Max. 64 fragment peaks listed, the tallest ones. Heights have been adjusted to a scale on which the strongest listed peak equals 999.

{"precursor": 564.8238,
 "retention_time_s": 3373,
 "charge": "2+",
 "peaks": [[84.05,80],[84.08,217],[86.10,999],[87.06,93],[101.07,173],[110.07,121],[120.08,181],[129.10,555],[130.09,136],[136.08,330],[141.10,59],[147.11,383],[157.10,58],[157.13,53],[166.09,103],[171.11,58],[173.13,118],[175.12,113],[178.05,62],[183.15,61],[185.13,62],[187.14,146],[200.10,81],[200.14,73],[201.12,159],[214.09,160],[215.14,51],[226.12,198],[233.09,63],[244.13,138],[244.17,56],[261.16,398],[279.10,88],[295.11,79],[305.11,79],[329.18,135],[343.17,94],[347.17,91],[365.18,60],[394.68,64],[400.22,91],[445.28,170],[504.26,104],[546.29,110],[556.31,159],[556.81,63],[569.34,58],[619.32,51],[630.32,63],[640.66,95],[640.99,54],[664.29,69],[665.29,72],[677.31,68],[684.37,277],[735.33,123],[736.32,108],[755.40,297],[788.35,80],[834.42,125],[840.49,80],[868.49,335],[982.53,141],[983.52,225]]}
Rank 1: RADIIDALNK, 0.99
Calculated monoisotopic mass: 1127.6299 Da | Mass error: +2.8 ppm | Share of listed intensity explained: 49% | Bond coverage: 6 of 9 | Precursor neutral mass: 1127.633 Da | Order not fixed by the main ion series: R1-D3
Explained peaks:
  86.10 L/I immonium
  129.10 y1-18
  261.16 y2
  147.11 y1
  868.49 b8
  755.40 b7
  684.37 b6
  84.08 K-17 immonium
  445.28 y4
  556.31 p-17(2+)
  982.53 b9
  244.13 y2-17
  130.09 y1-17
  343.17 b3
  87.06 N immonium
  840.49 a8
  569.34 b5

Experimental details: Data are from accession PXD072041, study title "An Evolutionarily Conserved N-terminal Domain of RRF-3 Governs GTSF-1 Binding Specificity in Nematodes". Species listed for the study: Caenorhabditis briggsae and Pristionchus pacificus. Sample details: material: whole animals (gravid adults); genotype: wild type; treatment: IgG control (rabbit IgG); time: adult; extract: immunoprecipitation. The protease used was trypsin. For these measurements the instrument was Q Exactive Plus and fragmentation was done by HCD.